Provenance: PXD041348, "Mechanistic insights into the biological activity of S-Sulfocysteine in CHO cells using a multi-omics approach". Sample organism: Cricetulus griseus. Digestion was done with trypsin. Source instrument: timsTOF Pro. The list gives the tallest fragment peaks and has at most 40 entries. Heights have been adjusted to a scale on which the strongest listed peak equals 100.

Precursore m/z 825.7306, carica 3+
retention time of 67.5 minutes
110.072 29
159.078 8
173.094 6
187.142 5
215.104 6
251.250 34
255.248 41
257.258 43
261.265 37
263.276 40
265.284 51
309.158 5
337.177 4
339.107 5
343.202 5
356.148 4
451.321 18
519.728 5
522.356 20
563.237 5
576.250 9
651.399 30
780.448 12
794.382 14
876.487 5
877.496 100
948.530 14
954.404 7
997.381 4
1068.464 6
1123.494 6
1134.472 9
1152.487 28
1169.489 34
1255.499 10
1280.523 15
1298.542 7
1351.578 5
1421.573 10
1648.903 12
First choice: [Acetyl]-ATLNHTNC[Carbamidomethyl]NTEASAAPEEAK[TMTpro]
P(correct): 0.99
Chemical formula: C95[13C]7H164N28[15N]2O39S; Monoisotopic mass: 2474.1668 Da; Mass error: +1.3 ppm; Explained intensity: 52%; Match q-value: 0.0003; Precursor neutral mass: 2474.170 Da; Residues whose order the peaks leave open: A1-T2, L3-N7, A12-A14
Peak annotations:
  451.321 y1
  522.356 y2
  651.399 y3
  780.448 y4
  877.496 y5
  948.530 y6
  215.104 b2
  794.382 b7
  954.404 b8
  1068.464 b9
  1169.489 b10
  1298.542 b11
  1152.487 b10-NH3
  576.250 b10-H2O++
  1280.523 b11-H2O
  1351.578 b12-H2O
  159.078 internal AS
  356.148 internal PEE
  110.072 imm. H